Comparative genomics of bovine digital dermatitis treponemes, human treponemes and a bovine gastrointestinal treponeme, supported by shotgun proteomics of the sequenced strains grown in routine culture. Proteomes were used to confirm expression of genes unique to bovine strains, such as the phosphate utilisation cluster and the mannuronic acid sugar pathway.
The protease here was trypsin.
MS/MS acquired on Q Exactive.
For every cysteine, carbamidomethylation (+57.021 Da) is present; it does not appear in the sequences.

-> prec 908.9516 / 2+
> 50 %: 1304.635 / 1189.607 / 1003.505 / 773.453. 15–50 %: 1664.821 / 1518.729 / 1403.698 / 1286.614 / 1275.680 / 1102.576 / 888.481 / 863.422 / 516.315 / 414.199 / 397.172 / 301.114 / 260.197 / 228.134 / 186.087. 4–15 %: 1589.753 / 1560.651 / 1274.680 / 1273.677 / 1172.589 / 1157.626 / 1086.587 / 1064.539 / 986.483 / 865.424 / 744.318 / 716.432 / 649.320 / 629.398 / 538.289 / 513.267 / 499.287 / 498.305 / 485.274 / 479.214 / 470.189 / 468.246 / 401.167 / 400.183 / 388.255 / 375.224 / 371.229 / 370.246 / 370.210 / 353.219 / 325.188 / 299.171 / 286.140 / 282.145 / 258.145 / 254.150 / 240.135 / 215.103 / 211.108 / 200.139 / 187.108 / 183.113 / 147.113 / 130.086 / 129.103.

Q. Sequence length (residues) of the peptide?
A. A total of 17 residues.

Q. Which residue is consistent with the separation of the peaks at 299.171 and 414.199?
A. Taking the difference yields 115.028, in agreement with aspartate (D), residue mass 115.027.

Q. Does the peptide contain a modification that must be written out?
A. None.

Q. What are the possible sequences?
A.
1) LNADVDSVDDGSLQQLK - 99%

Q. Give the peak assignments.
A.
| m/z | ion |
|---|---|
| 147.113 | y1 |
| 260.197 | y2 |
| 388.255 | y3 |
| 516.315 | y4 |
| 629.398 | y5 |
| 716.432 | y6 |
| 773.453 | y7 |
| 888.481 | y8 |
| 1003.505 | y9 |
| 1102.576 | y10 |
| 1189.607 | y11 |
| 1304.635 | y12 |
| 1403.698 | y13 |
| 1518.729 | y14 |
| 1589.753 | y15 |
| 228.134 | b2 |
| 299.171 | b3 |
| 414.199 | b4 |
| 513.267 | b5 |
| 129.103 | y1-H2O |
| 130.086 | y1-NH3 |
| 370.246 | y3-H2O |
| 371.229 | y3-NH3 |
| 498.305 | y4-H2O |
| 499.287 | y4-NH3 |
| 986.483 | y9-NH3 |
| 1172.589 | y11-NH3 |
| 1286.614 | y12-H2O |
| 211.108 | b2-NH3 |
| 282.145 | b3-NH3 |
| 397.172 | b4-NH3 |
| 200.139 | a2 |
| 485.274 | a5 |
| 186.087 | internal NA |
| 187.108 | internal SV |
| 215.103 | internal DV |
| 240.135 | internal GSL-H2O |
| 258.145 | internal GSL |
| 286.140 | internal ADV |
| 301.114 | internal NAD |
| 370.210 | internal LQQ |
| 400.183 | internal NADV |
| 401.167 | internal ADVD |

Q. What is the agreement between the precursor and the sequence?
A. The deviation from the calculated m/z of 908.9498 is +2.0 ppm.

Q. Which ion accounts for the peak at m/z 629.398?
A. m/z 629.398, ion y5, the last 5 residues (LQQLK), charge 1+.

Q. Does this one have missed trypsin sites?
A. None were missed.